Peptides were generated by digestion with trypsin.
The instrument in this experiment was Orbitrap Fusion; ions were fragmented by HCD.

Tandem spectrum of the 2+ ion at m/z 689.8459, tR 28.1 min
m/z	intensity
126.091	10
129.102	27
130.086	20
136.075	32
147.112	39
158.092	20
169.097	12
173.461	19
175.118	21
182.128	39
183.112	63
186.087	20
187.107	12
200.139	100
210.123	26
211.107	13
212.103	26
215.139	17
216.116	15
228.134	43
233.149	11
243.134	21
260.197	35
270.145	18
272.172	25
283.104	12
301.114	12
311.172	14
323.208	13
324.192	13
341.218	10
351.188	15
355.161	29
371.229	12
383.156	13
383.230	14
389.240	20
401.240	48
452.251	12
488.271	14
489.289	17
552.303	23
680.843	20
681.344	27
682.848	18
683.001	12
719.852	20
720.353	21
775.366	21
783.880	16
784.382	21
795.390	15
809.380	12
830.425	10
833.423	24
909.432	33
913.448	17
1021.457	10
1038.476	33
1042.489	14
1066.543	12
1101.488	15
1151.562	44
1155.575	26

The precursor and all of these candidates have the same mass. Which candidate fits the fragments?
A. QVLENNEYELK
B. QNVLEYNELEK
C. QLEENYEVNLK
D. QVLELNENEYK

A: QVLENNEYELK. A count of matched b and y ions gives 11 for A, 3 for B, 2 for C and 6 for D.

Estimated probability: 99%
What each peak is: 147.112: y1, 260.197: y2, 389.240: y3, 552.303: y4, 681.344: y5, 795.390: y6, 909.432: y7, 1038.476: y8, 1151.562: y9, 228.134: b2, 341.218: b3, 129.102: y1-H2O, 130.086: y1-NH3, 371.229: y3-H2O, 1021.457: y8-NH3, 210.123: b2-H2O, 211.107: b2-NH3, 323.208: b3-H2O, 324.192: b3-NH3, 452.251: b4-H2O, 809.380: b7-H2O, 1101.488: b9-H2O, 200.139: a2, 680.843: precursor-H2O(2+), 215.139: int LE-CO, 243.134: int LE, 136.075: Y immonium